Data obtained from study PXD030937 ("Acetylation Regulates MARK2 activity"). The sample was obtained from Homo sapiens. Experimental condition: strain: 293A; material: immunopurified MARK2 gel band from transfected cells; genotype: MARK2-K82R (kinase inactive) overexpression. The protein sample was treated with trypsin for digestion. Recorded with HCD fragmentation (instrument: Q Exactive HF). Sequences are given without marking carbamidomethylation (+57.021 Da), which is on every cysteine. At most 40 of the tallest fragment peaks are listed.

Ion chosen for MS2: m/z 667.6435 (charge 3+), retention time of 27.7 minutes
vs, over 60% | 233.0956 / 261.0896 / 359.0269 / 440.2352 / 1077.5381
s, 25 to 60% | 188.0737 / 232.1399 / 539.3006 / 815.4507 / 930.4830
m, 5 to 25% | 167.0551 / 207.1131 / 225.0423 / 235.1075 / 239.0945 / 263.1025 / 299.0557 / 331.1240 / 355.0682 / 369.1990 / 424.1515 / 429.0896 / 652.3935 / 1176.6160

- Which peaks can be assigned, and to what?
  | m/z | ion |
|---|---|
| 1077.5381 | y9 |
| 233.0956 | a2 |
| 261.0896 | b2 |
| 440.2352 | y4 |
| 930.4830 | y8 |
| 539.3006 | y5 |
| 815.4507 | y7 |
| 232.1399 | y2 |
| 1176.6160 | y10 |
| 235.1075 | internal-YA |
| 369.1990 | y3 |
| 424.1515 | b3 |
| 652.3935 | y6 |
| 263.1025 | internal-FD |
| 331.1240 | internal-SGGE |
| 207.1131 | internal-YA-28 |

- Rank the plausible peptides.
  MEYASGGEVFDYLVAHGR
Confidence in the match: high

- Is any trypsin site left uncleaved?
  No missed cleavages.

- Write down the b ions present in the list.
  b2 and b3.

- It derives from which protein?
  Serine/threonine-protein kinase MARK1 (MARK1, Q9P0L2), residues 136 to 153; it is shared, with other genes numbering 2.

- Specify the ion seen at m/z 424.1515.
  Assignment for m/z 424.1515: b3, i.e. the first 3 residues (MEY), charge 1+.